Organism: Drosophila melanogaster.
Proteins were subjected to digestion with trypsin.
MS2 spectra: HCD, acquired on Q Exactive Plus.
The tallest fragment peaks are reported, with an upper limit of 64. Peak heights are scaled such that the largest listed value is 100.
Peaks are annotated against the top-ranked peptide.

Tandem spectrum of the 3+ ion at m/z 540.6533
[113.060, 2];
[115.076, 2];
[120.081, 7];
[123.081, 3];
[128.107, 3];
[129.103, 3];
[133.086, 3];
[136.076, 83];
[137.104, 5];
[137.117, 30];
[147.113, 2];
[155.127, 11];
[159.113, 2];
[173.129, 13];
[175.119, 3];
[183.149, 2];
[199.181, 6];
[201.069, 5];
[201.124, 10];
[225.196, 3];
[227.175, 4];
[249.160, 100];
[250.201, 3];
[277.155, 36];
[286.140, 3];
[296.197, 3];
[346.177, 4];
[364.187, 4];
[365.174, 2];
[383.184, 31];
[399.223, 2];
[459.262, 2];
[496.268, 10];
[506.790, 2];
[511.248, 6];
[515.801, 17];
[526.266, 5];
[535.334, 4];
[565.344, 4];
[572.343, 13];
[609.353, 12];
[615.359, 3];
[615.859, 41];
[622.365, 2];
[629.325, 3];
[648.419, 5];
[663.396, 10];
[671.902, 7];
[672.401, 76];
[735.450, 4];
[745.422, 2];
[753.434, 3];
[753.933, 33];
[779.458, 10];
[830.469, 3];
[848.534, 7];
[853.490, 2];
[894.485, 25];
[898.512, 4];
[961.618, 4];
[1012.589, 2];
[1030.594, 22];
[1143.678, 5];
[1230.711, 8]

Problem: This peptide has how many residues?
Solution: Residue count: 13.

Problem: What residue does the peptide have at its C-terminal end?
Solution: Lysine, symbol K.

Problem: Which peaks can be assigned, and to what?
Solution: 155.127 y1; 383.184 y2; 496.268 y3; 609.353 y4; 779.458 y6; 894.485 y7; 1030.594 y8; 515.801 y8++; 1143.678 y9; 572.343 y9++; 1230.711 y10; 615.859 y10++; 672.401 y11++; 753.933 y12++; 277.155 b2; 898.512 b8; 137.117 y1-H2O; 365.174 y2-H2O; 1012.589 y8-H2O; 663.396 y11-H2O++; 745.422 y12-NH3++; 459.262 b4-H2O; 249.160 a2; 173.129 internal LS-CO; 199.181 internal IL-CO; 201.124 internal LS; 227.175 internal IL; 250.201 internal IK(+8.01); 286.140 internal DGI; 346.177 internal YLS-H2O; 364.187 internal YLS; 399.223 internal DGIL; 136.076 imm(Y)

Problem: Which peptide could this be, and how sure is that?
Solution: LYLSIK(+8.01)DGILLC(+125.05)K(+8.01), near certain, 99%

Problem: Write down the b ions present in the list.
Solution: b2 and b8.

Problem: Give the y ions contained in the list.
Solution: y1, y2, y3, y4, y6, y7, y8, y9, y10, y11 and y12.

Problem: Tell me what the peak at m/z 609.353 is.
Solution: The ion at m/z 609.353 is y4, corresponding to the last 4 residues (LLCK), charge 1+.